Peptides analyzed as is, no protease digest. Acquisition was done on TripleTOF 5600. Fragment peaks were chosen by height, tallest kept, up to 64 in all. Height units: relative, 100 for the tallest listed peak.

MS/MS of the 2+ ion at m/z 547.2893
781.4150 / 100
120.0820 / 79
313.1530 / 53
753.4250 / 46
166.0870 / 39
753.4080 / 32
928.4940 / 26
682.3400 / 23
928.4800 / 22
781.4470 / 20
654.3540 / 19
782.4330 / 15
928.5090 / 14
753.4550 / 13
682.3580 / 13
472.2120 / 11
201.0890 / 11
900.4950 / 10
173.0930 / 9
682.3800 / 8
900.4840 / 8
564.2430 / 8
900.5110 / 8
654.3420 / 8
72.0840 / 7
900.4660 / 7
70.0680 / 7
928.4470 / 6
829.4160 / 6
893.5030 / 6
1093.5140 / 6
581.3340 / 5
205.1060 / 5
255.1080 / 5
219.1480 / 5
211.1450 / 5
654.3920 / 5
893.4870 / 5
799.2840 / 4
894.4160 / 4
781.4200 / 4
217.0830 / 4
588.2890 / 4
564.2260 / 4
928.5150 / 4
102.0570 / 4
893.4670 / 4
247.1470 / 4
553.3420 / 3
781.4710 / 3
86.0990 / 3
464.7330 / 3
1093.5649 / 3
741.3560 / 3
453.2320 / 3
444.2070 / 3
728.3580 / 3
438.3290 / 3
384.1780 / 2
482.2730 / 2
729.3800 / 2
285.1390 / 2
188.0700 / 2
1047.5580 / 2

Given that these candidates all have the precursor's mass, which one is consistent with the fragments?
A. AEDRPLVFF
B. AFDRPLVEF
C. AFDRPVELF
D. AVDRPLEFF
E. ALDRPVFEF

A
b and y ion matches: 10 for A, 3 for B, 3 for C, 5 for D and 3 for E.

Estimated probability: 0.99
Peak assignments:
immonium F 120.0820
y_2 313.1530
a_7 753.4250
y_1 166.0870
b_8 928.4940
a_6 654.3540
b_6 682.3580
b_4 472.2120
b_2 201.0890
a_8 900.4950
a_2 173.0930
immonium P 70.0680
y_7 893.4870
b_7 781.4200
immonium E 102.0570
immonium L/I 86.0990
b_8^2 464.7330
parent 1093.5649
int DRPL 482.2730
b_5^2 285.1390